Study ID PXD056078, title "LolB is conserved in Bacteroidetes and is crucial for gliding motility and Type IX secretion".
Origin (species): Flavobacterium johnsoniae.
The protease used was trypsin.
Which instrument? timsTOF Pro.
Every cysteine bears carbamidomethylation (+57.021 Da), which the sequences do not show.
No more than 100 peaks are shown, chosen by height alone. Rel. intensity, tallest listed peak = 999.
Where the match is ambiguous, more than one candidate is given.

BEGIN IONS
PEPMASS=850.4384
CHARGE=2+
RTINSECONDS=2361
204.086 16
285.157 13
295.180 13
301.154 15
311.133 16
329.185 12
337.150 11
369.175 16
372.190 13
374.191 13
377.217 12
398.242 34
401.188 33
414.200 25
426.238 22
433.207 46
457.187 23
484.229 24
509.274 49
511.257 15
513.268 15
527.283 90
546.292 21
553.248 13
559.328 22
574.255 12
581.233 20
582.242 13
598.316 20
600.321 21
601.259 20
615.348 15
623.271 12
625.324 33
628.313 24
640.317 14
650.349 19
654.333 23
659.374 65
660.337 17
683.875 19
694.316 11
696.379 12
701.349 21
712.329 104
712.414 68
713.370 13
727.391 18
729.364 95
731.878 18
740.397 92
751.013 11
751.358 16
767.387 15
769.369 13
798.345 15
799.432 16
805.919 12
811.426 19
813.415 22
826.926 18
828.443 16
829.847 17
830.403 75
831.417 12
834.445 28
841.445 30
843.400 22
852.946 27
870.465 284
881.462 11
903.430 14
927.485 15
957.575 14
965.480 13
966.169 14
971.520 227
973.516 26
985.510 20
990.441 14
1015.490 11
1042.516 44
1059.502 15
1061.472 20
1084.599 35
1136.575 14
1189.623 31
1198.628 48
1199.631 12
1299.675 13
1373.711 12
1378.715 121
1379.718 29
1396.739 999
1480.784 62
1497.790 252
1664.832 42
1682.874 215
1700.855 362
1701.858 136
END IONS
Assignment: AMTPTNLTPNIIEER (secure, 99%)
Chemical formula: C72H122N20O25S | Matched intensity: 59% | Species: Flavobacterium johnsoniae | Peptide ends: one end was not made by the enzyme | Order not shown by the fragments: A1-M2, T3-P4, P9-N10, E14-R15
Fragment matches: int(TNL) = 329.185 | b4 = 401.188 | int(TPTN) = 414.200 | int(PTNL) = 426.238 | y3 = 433.207 | b5-H2O = 484.229 | int(PTNLT) = 527.283 | y4 = 546.292 | y11++ = 650.349 | y5 = 659.374 | b7-NH3 = 712.329 | b7 = 729.364 | y13-H2O++ = 740.397 | y14-H2O++ = 805.919 | b8 = 830.403 | prec-H2O++ = 841.445 | y7 = 870.465 | y8 = 971.520 | y9 = 1084.599 | b11-H2O = 1136.575 | y10 = 1198.628 | y10 isotope = 1199.631 | y11 = 1299.675 | b13-H2O = 1378.715 | b13-H2O isotope = 1379.718 | b13 = 1396.739 | y13-NH3 = 1480.784 | y13 = 1497.790